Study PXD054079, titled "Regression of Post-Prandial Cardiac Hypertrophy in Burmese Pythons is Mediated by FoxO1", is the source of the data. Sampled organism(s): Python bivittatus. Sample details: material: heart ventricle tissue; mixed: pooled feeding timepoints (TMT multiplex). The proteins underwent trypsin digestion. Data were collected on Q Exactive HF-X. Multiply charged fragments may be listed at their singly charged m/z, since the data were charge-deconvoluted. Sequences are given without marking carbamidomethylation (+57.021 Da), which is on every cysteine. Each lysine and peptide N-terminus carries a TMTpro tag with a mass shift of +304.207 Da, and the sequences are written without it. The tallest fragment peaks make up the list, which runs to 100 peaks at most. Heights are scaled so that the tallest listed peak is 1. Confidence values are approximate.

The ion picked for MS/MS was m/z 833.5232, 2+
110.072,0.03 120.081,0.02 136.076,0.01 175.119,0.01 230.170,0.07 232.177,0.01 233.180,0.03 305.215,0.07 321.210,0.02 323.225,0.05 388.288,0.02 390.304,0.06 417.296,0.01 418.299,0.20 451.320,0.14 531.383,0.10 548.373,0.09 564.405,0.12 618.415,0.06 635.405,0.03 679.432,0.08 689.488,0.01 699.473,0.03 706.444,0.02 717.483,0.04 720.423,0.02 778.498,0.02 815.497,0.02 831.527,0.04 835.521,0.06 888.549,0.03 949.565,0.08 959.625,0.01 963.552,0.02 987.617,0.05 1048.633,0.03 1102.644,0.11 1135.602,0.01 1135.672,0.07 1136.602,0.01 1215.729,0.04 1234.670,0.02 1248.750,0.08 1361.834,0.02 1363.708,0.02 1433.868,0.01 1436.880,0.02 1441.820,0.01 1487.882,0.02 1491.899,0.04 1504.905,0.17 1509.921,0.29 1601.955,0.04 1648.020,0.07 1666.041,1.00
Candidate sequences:
* IISVNGVDLK [99%]
Mods: only the fixed ones
Theoretical neutral mass: 1665.0322 Da
Mass error: -0.2 ppm
Explained intensity: 67%
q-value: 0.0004
Source protein: Disks large homolog 1 isoform X1 (DLG1, A0A9F2RC38)
Location: 107-116
Species: Python bivittatus
Precursor neutral mass: 1665.032 Da
Stretches of unproven order: none
Marked peaks: 305.215 -> cleaved tag | 390.304 -> a1+ | 418.299 -> b1+ | 451.320 -> y1+ | 531.383 -> b2+ | 564.405 -> y2+ | 618.415 -> b3+ | 679.432 -> y3+ | 689.488 -> a4+ | 699.473 -> b4-H2O+ | 717.483 -> b4+ | 778.498 -> y4+ | 831.527 -> b5+ | 835.521 -> y5+ | 888.549 -> b6+ | 949.565 -> y6+ | 959.625 -> a7+ | 987.617 -> b7+ | 1048.633 -> y7+ | 1102.644 -> b8+ | 1135.672 -> y8+ | 1215.729 -> b9+ | 1248.750 -> y9+ | 1666.041 -> prec+